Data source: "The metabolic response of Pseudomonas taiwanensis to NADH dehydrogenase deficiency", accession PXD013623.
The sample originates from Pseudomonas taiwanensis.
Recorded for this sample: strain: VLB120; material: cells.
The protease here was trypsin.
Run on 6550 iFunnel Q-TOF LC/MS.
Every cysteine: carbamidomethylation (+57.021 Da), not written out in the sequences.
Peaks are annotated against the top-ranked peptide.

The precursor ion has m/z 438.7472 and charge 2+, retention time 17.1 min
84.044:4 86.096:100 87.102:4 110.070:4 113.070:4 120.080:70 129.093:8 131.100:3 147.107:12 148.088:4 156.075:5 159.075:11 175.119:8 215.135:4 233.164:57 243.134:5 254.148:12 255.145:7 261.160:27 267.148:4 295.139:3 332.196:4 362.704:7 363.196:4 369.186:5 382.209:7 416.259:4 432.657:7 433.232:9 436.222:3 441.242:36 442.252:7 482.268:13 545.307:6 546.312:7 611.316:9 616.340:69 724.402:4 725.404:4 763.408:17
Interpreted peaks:
mz,ion
175.119,y1
416.259,y3
545.307,y4
616.340,y5
763.408,y6
382.209,y6++
261.160,b2
332.196,b3
233.164,a2
84.044,Imm-E-H2O
86.096,Imm-L/I
120.080,Imm-F
Plausible peptides:
1. LFAEQIR (0.99)
Elemental formula: C40H65N11O11; Error: -7.6 ppm; Matched intensity: 64%; Cleavages seen: 5 of 6; Protein match: Pyruvate dehydrogenase E1 component (aceE, A0A7L9GIR8); Protein positions: 801-807; Protein's organism: Pseudomonas taiwanensis; Precursor neutral mass: 875.480 Da; Order not fixed by the main ion series: Q5-I6